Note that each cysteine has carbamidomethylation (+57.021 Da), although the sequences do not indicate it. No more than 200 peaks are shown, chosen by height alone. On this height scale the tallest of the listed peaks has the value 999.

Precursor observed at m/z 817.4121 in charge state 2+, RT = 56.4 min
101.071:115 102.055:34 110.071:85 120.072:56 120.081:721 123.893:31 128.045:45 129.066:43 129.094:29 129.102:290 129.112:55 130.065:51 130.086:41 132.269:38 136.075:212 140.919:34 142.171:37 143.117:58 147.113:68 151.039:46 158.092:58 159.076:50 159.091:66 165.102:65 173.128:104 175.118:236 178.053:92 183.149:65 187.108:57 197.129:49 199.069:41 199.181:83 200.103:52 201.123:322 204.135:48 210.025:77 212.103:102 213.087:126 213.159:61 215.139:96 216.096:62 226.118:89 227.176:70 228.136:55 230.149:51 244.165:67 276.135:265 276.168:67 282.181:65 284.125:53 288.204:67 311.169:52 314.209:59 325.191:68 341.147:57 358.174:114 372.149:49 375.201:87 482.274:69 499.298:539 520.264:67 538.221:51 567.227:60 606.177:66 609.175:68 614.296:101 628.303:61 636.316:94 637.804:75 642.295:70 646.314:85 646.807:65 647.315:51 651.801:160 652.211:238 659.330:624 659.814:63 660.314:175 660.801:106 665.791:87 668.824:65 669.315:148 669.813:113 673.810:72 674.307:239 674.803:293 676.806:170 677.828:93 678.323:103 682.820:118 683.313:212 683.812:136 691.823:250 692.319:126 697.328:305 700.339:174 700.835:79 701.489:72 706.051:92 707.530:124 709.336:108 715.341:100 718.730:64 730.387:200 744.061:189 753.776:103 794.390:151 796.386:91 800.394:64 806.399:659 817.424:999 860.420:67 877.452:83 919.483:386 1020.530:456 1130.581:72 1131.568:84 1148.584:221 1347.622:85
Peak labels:
- 175.118: y1 +R
- 288.204: y2 +L
- 499.298: y5 +PGG
- 659.330: y6 +C
- 806.399: y7 +F
- 919.483: y8 +L
- 1020.530: y9 +T
- 1148.584: y10 +Q
- 358.174: b3 +[Gln->pyro-Glu]-QVF
- 614.296: b5 +QQ
- 715.341: b6 +T
- 158.092: y1-NH3
- 482.274: y5-NH3
- 1130.581: y10-H2O
- 1131.568: y10-NH3
- 341.147: b3-NH3
- 697.328: b6-H2O
- 212.103: int. PGG
- 228.136: int. GGL
- 375.201: int. VFQ
- 101.071: immonium Q
- 120.081: immonium F
Candidates, best first:
1) [Gln->pyro-Glu]-QVFQQTLFCPGGLR (almost certain, 99%)
Molecular formula: C74H112N20O20S; Theoretical neutral mass: 1632.8082 Da; Intensity explained: 34%; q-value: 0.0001; From protein: Interferon regulatory factor 3 (Irf3, P70671); Location: 208-221; Neutral mass: 1632.810 Da

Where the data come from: The sample material stems from Mus musculus. Recorded for this sample: material: keratinocytes; genotype: Cre-inducible TurboID-MAP3K1 transgenic. Digested with trypsin. Acquired on Orbitrap Eclipse with HCD.